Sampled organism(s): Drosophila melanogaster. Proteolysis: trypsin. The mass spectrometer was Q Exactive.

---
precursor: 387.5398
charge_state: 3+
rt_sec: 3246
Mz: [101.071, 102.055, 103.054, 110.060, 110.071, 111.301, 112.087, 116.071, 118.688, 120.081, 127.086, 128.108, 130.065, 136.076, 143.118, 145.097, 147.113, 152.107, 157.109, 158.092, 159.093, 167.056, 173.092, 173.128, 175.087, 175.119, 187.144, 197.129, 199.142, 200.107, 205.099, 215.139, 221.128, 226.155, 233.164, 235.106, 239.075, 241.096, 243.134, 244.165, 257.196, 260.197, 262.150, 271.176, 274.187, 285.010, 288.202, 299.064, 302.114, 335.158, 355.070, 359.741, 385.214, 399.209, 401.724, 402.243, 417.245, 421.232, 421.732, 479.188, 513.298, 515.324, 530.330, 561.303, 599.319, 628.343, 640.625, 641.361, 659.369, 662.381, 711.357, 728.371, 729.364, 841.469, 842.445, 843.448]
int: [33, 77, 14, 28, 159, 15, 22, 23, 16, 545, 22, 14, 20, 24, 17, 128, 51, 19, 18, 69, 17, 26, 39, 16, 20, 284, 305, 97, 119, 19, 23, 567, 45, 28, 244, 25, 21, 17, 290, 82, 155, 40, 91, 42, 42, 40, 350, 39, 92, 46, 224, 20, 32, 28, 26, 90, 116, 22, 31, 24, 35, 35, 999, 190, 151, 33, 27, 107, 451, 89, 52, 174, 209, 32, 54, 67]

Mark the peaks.
y1: 175.12
y2: 262.15
y3: 399.21
y3(2+): 200.11
y5: 599.32
y6: 728.37
y7: 841.47
y7(2+): 421.23
b2: 173.09
y1-H2O: 157.11
y1-NH3: 158.09
a2: 145.10
imm E: 102.06
imm H: 110.07
imm R-NH3: 112.09
imm F: 120.08
y1-NH3 iso1: 159.09

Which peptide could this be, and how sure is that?
- ATFLESLHSR [99%]

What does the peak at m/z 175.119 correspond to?
For m/z 175.119, the assignment is y1: the last residue (R), charge 1+.

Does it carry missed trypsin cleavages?
No missed cleavages.

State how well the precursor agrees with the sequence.
That is an error of -0.9 ppm, since the calculated m/z is 387.5401.

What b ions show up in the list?
b2.